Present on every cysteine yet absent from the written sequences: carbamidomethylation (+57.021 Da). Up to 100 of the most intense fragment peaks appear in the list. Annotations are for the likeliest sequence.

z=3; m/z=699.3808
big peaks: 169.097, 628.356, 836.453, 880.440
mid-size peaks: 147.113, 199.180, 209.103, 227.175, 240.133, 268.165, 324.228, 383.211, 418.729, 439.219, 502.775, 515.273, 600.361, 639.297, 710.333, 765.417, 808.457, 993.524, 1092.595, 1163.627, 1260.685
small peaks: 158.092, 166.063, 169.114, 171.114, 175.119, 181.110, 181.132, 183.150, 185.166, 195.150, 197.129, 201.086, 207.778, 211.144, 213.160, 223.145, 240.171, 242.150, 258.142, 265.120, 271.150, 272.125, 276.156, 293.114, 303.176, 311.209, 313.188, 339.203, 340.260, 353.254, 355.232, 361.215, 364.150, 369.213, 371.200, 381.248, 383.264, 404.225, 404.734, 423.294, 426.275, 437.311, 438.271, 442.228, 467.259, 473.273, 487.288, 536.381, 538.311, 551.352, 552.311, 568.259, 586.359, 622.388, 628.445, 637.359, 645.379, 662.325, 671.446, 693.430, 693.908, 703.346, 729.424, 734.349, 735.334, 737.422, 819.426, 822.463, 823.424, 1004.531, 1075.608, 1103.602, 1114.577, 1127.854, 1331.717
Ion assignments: 628.356 b5, 836.453 b7, 169.097 int(AP), 880.440 y8, 1260.685 y12, 993.524 y9, 383.211 b6^2+, 268.165 int(PAV), 808.457 a7, 765.417 b6, 600.361 a5, 710.333 y6, 502.775 b9^2+, 418.729 b7^2+, 439.219 y3, 1092.595 y10, 639.297 y5, 147.113 y1, 240.133 int(APA), 515.273 b4, 1163.627 y11, 209.103 int(HA), 258.142 b4^2+, 185.166 int(VL-28), 568.259 y4, 823.424 y7, 276.156 y2, 552.311 b10^2+, 213.160 int(VL), 381.248 int(PAVL), 637.359 b12^2+, 339.203 int(APAV), 737.422 a6, 271.150 b2, 293.114 int(EY), 438.271 int(PAVLG), 1331.717 y13, 467.259 b8^2+, 242.150 int(GLA), 551.352 int(PAVLGL), 272.125 int(AAE), 201.086 int(AE), 383.264 int(VLGL), 265.120 int(EY-28), 313.188 int(GLAA), 819.426 b7-17, 364.150 int(AEY), 1004.531 b9, 181.110 int(HA-28), 171.114 int(AV), 729.424 b14^2+, 693.908 b13^2+, 1103.602 b10, 355.232 int(LGLA)
Best match: RNPFLHAPAVLGLAAEYEK
Probability correct: 0.99
Monoisotopic mass: 2095.1215 Da | Backbone bonds with an ion: 16 of 18 | Protein: Albumin (LOC751979, A0A674HGM4) | Species: Taeniopygia guttata | Order taken from the database: R1-N2, P3-F4

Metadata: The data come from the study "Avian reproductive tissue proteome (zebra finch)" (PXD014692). Sample: Taeniopygia guttata. The sample: run type: fraction series; extract: RIPA buffer protein extract, SDS-PAGE in-gel tryptic digest. Cleavage enzyme: trypsin. The mass spectrometer used was Q Exactive, with HCD as the fragmentation method.